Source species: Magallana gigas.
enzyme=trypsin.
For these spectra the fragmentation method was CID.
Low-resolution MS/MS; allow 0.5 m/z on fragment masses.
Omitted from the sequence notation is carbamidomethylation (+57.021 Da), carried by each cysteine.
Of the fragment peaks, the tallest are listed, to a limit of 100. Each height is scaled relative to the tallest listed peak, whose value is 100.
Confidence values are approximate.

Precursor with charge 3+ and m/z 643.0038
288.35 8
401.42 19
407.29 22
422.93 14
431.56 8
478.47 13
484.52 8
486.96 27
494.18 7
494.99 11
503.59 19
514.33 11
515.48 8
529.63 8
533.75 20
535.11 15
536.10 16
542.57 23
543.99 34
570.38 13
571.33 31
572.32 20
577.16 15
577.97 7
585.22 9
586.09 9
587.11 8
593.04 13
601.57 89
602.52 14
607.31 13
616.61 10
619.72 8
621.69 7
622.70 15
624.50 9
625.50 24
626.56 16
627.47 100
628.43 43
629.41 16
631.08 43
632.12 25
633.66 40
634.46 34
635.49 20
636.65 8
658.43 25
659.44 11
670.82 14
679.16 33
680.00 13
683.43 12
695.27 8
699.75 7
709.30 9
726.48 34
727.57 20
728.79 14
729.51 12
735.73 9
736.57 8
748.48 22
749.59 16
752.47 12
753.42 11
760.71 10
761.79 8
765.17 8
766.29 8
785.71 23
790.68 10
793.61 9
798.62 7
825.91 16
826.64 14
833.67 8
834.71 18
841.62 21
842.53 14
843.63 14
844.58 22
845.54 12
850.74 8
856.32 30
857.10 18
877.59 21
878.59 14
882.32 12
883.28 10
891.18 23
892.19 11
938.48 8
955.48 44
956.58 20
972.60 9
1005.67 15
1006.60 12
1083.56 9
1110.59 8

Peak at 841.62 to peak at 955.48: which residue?
The gap comes to 113.86. The residue that fits is asparagine (N), residue mass 114.04.

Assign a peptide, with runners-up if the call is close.
- KLTDLSWQNDVGYFIK [very high, 99%]

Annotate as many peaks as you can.
407.29: y3
422.93: b7++
486.96: b8++
542.57: y9++
543.99: b9++
570.38: y4
571.33: b5
601.57: b10++
627.47: y5
628.43: y5 isotope
658.43: b6
659.44: b6 isotope
679.16: y11++
726.48: y6
727.57: y6 isotope
735.73: y12++
834.71: b14++ or y14-H2O++
841.62: y7
842.53: y7 isotope
843.63: y14++
844.58: b7
845.54: b7 isotope
891.18: b15++ or y15-H2O++
938.48: y8-NH3
955.48: y8
956.58: y8 isotope
972.60: b8
1083.56: y9

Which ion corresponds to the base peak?
Ion: y5. m/z: 627.47. Corresponds to the last 5 residues (GYFIK), charge 1+.

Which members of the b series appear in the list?
b5, b6, b7, b8, b9 and b10.

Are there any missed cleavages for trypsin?
No cut occurred after K1, so the count is 1.

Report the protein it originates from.
Uncharacterized protein (A0A8W8IVL7), residues 111 to 126 (shared; other genes: 1).